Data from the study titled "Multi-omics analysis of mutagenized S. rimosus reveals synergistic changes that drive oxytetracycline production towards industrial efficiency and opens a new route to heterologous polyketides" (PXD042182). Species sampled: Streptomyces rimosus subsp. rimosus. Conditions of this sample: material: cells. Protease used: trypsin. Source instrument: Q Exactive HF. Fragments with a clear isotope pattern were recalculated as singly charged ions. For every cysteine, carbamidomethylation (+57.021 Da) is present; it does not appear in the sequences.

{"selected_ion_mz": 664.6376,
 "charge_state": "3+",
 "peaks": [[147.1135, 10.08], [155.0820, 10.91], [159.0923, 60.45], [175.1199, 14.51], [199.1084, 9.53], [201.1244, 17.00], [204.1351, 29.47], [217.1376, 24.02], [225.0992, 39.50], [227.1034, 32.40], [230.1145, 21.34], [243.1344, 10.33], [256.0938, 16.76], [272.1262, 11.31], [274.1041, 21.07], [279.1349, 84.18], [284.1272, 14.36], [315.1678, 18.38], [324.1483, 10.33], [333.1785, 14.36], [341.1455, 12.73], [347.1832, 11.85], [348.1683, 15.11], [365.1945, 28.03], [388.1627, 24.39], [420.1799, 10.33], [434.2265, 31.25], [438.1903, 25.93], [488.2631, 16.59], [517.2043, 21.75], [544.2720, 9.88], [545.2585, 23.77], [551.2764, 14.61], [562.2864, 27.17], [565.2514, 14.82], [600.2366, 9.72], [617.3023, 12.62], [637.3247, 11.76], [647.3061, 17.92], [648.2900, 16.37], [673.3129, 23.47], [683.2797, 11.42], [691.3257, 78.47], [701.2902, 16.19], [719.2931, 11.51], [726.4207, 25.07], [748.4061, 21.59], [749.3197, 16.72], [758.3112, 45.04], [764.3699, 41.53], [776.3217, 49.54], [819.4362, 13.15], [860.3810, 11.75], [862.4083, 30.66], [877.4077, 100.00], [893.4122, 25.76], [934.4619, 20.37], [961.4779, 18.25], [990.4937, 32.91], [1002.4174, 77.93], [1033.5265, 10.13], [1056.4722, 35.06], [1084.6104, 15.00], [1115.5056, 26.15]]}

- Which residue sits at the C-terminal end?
  K (lysine).

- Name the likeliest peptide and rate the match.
  #1 SHYETTGPELWEQTEGK, 0.99

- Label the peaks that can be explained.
  y7 (877.41); y6 (691.33); b9 (1002.42); imm W (159.09); b7 (776.32); b7-18 (758.31); b2 (225.10); y8 (990.49); int(PE) (227.10); y4 (434.23); y2 (204.14); y5 (562.29); b10 (1115.51); b3 (388.16); y5-17 (545.26); y6-18 (673.31); b4 (517.20); int(QT) (230.11); y3-18 (315.17); b6-18 (701.29); int(GPE) (284.13); y3 (333.18); y7-17 (860.38); int(GP) (155.08); int(EL) (243.13); y1 (147.11); y5-18 (544.27); int(PE-28) (199.11)